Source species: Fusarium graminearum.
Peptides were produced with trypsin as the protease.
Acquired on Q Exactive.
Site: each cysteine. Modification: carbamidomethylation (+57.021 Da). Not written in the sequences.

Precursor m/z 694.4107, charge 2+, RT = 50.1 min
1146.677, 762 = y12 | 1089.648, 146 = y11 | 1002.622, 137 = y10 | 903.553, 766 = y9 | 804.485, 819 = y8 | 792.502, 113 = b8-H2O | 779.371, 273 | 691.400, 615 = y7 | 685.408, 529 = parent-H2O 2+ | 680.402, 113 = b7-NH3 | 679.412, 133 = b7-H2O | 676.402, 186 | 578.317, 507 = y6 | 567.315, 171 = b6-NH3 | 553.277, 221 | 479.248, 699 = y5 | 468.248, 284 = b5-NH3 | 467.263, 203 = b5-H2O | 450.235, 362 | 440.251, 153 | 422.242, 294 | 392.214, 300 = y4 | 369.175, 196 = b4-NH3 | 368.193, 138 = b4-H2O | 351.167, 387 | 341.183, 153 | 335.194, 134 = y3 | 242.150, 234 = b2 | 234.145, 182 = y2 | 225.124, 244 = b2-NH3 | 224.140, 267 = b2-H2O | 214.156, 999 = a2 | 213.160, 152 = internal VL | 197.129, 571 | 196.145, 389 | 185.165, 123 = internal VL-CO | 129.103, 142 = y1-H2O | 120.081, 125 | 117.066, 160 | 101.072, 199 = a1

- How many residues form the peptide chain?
  The peptide is 14 residues long.

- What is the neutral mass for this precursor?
  It comes to 1386.807 Da, via (m/z − 1.00728) × 2.

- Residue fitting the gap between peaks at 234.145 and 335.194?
  The gap comes to 101.049. The residue that fits is threonine (T), residue mass 101.048.

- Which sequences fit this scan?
  1. QLGSVVLLVSGTSK | very high, 99%